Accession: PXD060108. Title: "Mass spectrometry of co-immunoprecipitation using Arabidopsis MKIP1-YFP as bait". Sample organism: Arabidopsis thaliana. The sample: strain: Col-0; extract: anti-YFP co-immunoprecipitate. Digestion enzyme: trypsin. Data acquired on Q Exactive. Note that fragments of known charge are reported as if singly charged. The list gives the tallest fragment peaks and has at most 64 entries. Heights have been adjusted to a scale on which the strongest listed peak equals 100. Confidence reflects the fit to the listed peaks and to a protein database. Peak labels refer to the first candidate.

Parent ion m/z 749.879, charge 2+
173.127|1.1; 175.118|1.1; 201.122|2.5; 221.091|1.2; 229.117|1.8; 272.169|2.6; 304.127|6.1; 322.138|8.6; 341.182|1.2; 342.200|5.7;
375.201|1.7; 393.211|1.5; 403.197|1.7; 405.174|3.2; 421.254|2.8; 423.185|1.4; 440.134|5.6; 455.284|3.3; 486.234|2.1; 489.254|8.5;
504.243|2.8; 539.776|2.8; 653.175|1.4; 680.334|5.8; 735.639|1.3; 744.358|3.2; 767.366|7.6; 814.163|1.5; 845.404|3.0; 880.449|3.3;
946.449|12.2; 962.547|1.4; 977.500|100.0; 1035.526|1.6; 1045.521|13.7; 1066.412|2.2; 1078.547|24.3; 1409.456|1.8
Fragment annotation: int TV-CO 173.127, y1 175.118, int TV 201.122, b2 221.091, b3-H2O 304.127, b3 322.138, b4-H2O 403.197, y3 421.254, y9(2+) 489.254, b5-H2O 504.243, y10(2+) 539.776, y6 680.334, y7 767.366, y8 880.449, y9 977.500, y10 1078.547
Match: YGTVTPISGSDFVR
P(correct): 99%
Runners-up: none close
PTMs: none
Monoisotopic mass: 1497.7464 Da
Backbone bonds with an ion: 9 of 13
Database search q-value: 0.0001